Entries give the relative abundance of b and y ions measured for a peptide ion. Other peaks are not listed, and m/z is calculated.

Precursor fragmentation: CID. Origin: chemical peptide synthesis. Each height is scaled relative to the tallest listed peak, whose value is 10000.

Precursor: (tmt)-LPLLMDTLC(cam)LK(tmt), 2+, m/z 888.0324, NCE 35
343.254 4199 <b1+>
376.276 1801 <y1+>
440.307 300 <b2+>
489.360 900 <y2+>
553.391 900 <b3+>
649.390 2000 <y3+>
666.475 1801 <b4+>
668.383 100 <y9++>
716.909 2700 <y10++>
762.474 800 <y4+>
797.516 900 <b5+>
863.522 4099 <y5+>
912.543 2700 <b6+>
978.549 1700 <y6+>
1013.590 300 <b7+>
1109.590 2800 <y7+>
1126.674 500 <b8+>
1222.674 1000 <y8+>
1286.705 400 <b9+>
1335.758 300 <y9+>
1399.789 600 <b10+>
1432.811 10000 <y10+>

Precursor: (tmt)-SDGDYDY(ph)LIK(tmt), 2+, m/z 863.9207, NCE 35
317.202 700 <b1+>
376.276 6299 <y1+>
432.229 6699 <b2+>
489.360 2200 <y2+>
562.286 100 <y6++>
602.444 1000 <y3+>
604.278 8501 <b4+>
619.799 600 <y7++>
648.310 200 <y8++>
705.823 3301 <y9++>
767.341 1200 <b5+>
845.474 10000 <y4+>
882.368 5200 <b6+>
960.500 900 <y5+>
1123.564 6899 <y6+>
1125.397 1200 <b7+>
1238.591 1899 <y7+>
1295.612 7300 <y8+>
1351.566 3301 <b9+>
1410.639 600 <y9+>

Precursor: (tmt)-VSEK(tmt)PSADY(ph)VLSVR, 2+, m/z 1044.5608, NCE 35
329.239 800 <b1+>
361.219 400 <y3+>
416.271 500 <b2+>
474.303 600 <y4+>
545.313 2400 <b3+>
573.372 400 <y5+>
636.864 1100 <b8++>
758.378 500 <b9++>
772.408 700 <y11++>
807.913 700 <b10++>
816.402 6699 <y6+>
864.455 700 <b11++>
880.445 3101 <y13++>
902.571 10000 <b4+>
907.971 1500 <b12++>
931.428 900 <y7+>
957.505 800 <b13++>
999.624 300 <b5+>
1002.466 1000 <y8+>
1086.656 400 <b6+>
1089.498 1899 <y9+>
1157.693 800 <b7+>
1186.550 9902 <y10+>
1272.720 7900 <b8+>
1515.750 200 <b9+>
1543.808 1400 <y11+>
1614.818 400 <b10+>
1672.851 100 <y12+>
1727.902 600 <b11+>
1759.883 1000 <y13+>
1814.934 200 <b12+>
1914.003 700 <b13+>

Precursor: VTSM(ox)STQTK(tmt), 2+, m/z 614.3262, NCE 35
353.718 100 <y4++>
376.276 3201 <y1+>
435.191 800 <b4+>
470.752 1300 <y6++>
477.323 5200 <y2+>
514.268 10000 <y7++>
522.223 700 <b5+>
564.792 4299 <y8++>
623.271 600 <b6+>
706.430 2900 <y4+>
751.329 1100 <b7+>
793.462 3601 <y5+>
852.377 600 <b8+>
940.497 300 <y6+>
1027.529 700 <y7+>

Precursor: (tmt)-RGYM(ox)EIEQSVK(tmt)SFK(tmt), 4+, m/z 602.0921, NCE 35
376.276 3999 <y1+>
441.721 6001 <b5++>
484.321 3999 <y4++>
498.263 2000 <b6++>
523.344 2000 <y2+>
533.855 3999 <y5++>
562.784 3999 <b7++>
577.371 6001 <y6++>
610.376 3999 <y3+>
641.400 10000 <y7++>
705.922 7998 <y8++>
762.464 6001 <y9++>
826.985 2000 <y10++>

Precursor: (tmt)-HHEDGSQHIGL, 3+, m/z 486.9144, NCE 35
189.123 300 <y2+>
252.648 700 <b2++>
302.207 800 <y3+>
317.169 1801 <b3++>
367.229 1300 <b1+>
374.682 1100 <b4++>
403.193 400 <b5++>
413.706 400 <y8++>
439.266 400 <y4+>
446.709 200 <b6++>
478.228 1899 <y9++>
504.288 800 <b2+>
510.738 1300 <b7++>
546.757 900 <y10++>
567.325 200 <y5+>
579.268 10000 <b8++>
635.810 600 <b9++>
654.357 200 <y6+>
664.321 500 <b10++>
711.378 500 <y7+>
748.358 100 <b4+>
826.405 800 <y8+>
955.448 100 <y9+>
1020.470 300 <b7+>

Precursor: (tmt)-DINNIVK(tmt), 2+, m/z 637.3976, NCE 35
345.197 7202 <b1+>
376.276 9199 <y1+>
458.281 3501 <b2+>
475.344 10000 <y2+>
572.324 3401 <b3+>
588.428 3101 <y3+>
686.367 5098 <b4+>
702.471 2900 <y4+>
799.451 9199 <b5+>
816.514 7100 <y5+>
898.520 8799 <b6+>
929.598 5601 <y6+>

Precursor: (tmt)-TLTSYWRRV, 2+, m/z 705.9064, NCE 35
274.187 100 <y2+>
331.218 100 <b1+>
433.735 200 <y6++>
444.302 100 <b2+>
545.350 100 <b3+>
569.316 500 <b7++>
616.368 200 <y4+>
632.382 300 <b4+>
647.367 10000 <b8++>
795.445 200 <b5+>
866.463 100 <y6+>
981.524 200 <b6+>
1137.625 600 <b7+>

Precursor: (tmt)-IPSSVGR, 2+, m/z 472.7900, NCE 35
175.119 500 <y1+>
343.254 5098 <b1+>
418.241 100 <y4+>
527.339 200 <b3+>
602.326 10000 <y6+>
614.371 700 <b4+>
713.440 900 <b5+>
770.461 1000 <b6+>